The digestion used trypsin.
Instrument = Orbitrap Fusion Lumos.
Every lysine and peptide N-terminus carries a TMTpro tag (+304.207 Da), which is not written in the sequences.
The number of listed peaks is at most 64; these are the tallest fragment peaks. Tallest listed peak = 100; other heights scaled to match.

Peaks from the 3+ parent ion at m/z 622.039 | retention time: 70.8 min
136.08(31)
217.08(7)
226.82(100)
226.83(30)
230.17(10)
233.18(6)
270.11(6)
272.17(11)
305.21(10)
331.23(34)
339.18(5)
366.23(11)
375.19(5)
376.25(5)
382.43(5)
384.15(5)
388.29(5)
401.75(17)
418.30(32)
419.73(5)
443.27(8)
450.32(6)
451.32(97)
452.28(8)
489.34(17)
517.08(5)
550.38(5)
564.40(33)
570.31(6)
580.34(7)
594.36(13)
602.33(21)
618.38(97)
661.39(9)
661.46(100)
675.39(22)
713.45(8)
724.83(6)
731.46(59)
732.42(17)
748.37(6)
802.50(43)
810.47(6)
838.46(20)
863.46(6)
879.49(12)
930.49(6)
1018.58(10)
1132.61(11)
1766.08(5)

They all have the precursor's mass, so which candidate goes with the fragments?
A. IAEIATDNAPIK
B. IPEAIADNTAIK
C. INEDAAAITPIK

Choice A (IAEIATDNAPIK). Count the b and y ions that match: 11 for A, 4 for B and 6 for C.

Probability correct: 0.99
Peak labels: 217.08 internal TD, 305.21 intact tag, 331.23 y(3)^2+, 418.30 b(1), 451.32 y(1), 489.34 b(2), 564.40 y(2), 618.38 b(3), 661.46 y(3), 713.45 b(4)-H2O, 731.46 b(4), 802.50 b(5), 1018.58 b(7), 1132.61 b(8)